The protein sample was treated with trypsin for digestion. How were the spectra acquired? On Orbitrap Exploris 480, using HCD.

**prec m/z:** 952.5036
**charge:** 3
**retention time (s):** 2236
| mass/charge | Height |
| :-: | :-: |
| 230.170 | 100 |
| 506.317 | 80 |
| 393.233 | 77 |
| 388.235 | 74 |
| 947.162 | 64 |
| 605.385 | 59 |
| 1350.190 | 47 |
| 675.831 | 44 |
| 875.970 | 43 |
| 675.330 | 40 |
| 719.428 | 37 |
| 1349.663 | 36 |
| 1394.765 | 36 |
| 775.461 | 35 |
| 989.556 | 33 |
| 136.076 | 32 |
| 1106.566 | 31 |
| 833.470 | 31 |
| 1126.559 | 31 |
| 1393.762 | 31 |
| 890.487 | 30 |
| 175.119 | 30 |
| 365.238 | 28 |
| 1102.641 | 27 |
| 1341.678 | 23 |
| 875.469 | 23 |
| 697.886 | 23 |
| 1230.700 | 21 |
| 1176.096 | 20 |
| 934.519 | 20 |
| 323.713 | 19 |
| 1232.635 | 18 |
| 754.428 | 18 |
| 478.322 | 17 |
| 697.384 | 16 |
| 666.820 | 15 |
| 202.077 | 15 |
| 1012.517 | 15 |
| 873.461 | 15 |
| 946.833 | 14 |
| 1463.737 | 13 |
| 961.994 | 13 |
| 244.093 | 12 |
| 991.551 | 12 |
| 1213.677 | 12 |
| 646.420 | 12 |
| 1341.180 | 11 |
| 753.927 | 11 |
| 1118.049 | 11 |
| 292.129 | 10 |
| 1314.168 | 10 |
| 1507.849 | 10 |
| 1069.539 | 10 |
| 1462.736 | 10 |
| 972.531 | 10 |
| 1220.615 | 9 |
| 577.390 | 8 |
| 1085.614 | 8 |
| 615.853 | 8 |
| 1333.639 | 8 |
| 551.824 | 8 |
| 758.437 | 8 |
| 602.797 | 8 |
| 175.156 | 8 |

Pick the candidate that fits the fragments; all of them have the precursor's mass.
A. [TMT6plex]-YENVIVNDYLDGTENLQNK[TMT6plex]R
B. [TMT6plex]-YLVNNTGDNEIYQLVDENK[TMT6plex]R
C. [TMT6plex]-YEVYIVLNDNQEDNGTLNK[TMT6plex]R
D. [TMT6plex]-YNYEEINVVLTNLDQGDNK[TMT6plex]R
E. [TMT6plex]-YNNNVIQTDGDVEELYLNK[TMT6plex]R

The answer is B. Matching the b and y ions to the spectrum gives 5 for A, 25 for B, 5 for C, 5 for D and 7 for E.

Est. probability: 0.99
Peak labels:
* 230.170 = whole tag
* 506.317 = b2
* 393.233 = b1
* 388.235 = y4++
* 605.385 = b3
* 875.970 = y12++ M+1
* 719.428 = b4
* 1349.663 = b10
* 1394.765 = y9 M+1
* 775.461 = y4
* 989.556 = y6
* 136.076 = immonium Y
* 1106.566 = b8
* 833.470 = b5
* 1393.762 = y9
* 890.487 = y5
* 175.119 = y1
* 365.238 = a1
* 1102.641 = y7
* 875.469 = y12++
* 697.886 = y9++ M+1
* 1230.700 = y8
* 934.519 = b6
* 323.713 = y3++
* 754.428 = y10++ M+1
* 478.322 = a2
* 697.384 = y9++
* 873.461 = y5-NH3
* 946.833 = precursor-NH3+++
* 1463.737 = b11 M+1
* 244.093 = NE internal
* 1213.677 = y8-NH3
* 646.420 = y3
* 753.927 = y10++
* 292.129 = YQ internal
* 1462.736 = b11
* 972.531 = y6-NH3
* 1220.615 = b9
* 577.390 = a3
* 1085.614 = y7-NH3
* 615.853 = y8++
* 551.824 = y7++
* 758.437 = y4-NH3